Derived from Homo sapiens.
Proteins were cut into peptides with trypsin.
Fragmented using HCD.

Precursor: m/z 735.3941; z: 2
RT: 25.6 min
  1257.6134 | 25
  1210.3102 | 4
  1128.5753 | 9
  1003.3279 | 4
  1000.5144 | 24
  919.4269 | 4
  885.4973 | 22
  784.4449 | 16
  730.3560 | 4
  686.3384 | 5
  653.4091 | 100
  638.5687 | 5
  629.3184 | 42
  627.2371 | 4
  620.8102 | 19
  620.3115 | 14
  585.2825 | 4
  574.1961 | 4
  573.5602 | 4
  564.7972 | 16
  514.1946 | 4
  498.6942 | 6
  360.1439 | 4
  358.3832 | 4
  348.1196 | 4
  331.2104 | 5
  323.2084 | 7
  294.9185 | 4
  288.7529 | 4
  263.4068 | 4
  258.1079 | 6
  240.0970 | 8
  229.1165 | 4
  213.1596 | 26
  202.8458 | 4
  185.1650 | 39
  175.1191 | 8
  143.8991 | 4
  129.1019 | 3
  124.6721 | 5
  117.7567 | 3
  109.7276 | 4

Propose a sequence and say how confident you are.
  IVEQDTMPPKGVR - 0.99

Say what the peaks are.
y1 at 175.12 | a2 at 185.17 | b2 at 213.16 | int(VE) at 229.12 | int(EQ-H2O) at 240.10 | int(EQ) at 258.11 | int(PPK) at 323.21 | y3 at 331.21 | int(DTM) at 348.12 | y10++ at 564.80 | b5 at 585.28 | y11-H2O++ at 620.31 | y11-NH3++ at 620.81 | y11++ at 629.32 | y6 at 653.41 | b6 at 686.34 | y7 at 784.44 | y8 at 885.50 | y9 at 1000.51 | y10 at 1128.58 | y11 at 1257.61

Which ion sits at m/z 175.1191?
That peak, m/z 175.1191, is y1: the last residue (R), charge 1+.

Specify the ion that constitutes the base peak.
The ion at m/z 653.4091 is y6, corresponding to the last 6 residues (PPKGVR), charge 1+.

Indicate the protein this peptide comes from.
ATP-dependent RNA helicase DDX3X (DDX3X, O00571), residues 364 to 376 (not unique: other genes encoding it, 1).

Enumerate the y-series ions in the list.
y1, y3, y6, y7, y8, y9, y10 and y11.